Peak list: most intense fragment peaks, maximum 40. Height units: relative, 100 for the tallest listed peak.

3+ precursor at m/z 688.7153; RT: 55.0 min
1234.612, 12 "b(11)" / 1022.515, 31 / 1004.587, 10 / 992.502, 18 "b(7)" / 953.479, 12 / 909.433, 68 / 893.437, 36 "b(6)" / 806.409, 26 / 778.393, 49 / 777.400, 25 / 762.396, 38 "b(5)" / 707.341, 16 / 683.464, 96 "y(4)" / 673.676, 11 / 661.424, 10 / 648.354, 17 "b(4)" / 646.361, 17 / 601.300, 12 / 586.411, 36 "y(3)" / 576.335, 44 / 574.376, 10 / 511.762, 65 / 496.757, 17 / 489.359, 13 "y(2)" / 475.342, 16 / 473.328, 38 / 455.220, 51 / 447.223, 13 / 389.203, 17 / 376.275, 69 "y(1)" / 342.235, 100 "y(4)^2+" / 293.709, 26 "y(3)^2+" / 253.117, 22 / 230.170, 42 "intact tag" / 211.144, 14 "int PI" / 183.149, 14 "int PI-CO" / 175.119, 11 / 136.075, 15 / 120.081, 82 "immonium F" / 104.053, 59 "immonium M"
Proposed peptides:
1) [TMT6plex]-GFVDNMVAGGGFPPIK[TMT6plex] - 99%
Mods: a TMT 6/10/11-plex tag on the N-terminus and a TMT 6/10/11-plex tag on K16 | Elemental formula: C90[13C]8H152N20[15N]2O24S | Calculated mass: 2063.1280 Da | Precursor mass error: -1.9 ppm | Matched intensity: 53% | From protein: Multidrug transporter (DQK91_16395, A0A6P1ZCX5) | Location: 54-69 | Protein's organism: Oceanidesulfovibrio marinus | Precursor neutral mass: 2063.124 Da

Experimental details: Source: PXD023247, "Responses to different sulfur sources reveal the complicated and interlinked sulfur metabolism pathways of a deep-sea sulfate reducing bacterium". Origin (species): Oceanidesulfovibrio marinus. The proteins underwent trypsin digestion. Instrument: Q Exactive Plus, HCD.